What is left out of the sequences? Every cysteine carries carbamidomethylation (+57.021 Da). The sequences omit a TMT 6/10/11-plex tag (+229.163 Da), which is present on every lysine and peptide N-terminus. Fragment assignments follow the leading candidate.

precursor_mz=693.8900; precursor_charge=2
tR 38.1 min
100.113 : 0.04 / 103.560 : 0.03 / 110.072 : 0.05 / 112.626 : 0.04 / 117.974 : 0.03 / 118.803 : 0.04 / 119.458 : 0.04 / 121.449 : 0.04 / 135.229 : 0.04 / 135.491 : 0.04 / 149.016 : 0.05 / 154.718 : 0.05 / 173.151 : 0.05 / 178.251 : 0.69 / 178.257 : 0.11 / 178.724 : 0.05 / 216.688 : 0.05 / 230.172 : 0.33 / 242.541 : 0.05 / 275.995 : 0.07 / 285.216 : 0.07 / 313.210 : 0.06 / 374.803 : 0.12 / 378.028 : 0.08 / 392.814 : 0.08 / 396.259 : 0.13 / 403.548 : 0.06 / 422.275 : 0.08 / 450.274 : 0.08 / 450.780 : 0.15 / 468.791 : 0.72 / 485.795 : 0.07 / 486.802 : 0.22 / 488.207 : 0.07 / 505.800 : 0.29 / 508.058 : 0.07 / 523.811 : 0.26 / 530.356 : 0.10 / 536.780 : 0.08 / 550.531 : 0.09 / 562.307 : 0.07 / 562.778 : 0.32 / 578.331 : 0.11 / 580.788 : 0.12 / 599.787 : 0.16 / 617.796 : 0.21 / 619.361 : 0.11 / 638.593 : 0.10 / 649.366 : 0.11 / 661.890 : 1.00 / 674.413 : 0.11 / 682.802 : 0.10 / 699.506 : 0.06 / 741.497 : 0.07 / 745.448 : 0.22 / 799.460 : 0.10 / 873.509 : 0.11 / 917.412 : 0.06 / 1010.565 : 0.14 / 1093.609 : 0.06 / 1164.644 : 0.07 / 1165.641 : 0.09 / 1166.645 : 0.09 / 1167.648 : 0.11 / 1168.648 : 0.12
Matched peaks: immonium H 110.072, tag ion 230.172, b2-64 450.274, y3 530.356, b3-64 578.331, b4-64 649.366, prec-64^2 661.890, y5 674.413, y6 745.448, y7 873.509, y8 1010.565
Best match: M[Oxidation]HQASGGPK, very likely, 90%
PTMs: oxidation on M1
Elemental formula: C53[13C]8H101N15[15N]2O17S
Calculated mass: 1385.7491 Da
Precursor mass error: +11.8 ppm
Explained intensity: 27%
Cleavages seen: 5 of 8
Precursor neutral mass: 1385.765 Da

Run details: Species sampled: Desulfitobacterium hafniense DCB-2. Sample conditions: strain: DCB-2; material: cells; extract: OFF-Gel peptide fraction; fraction: 12. Digestion protease: trypsin. The measurements used Orbitrap Fusion Lumos as the mass spectrometer and HCD for fragmentation.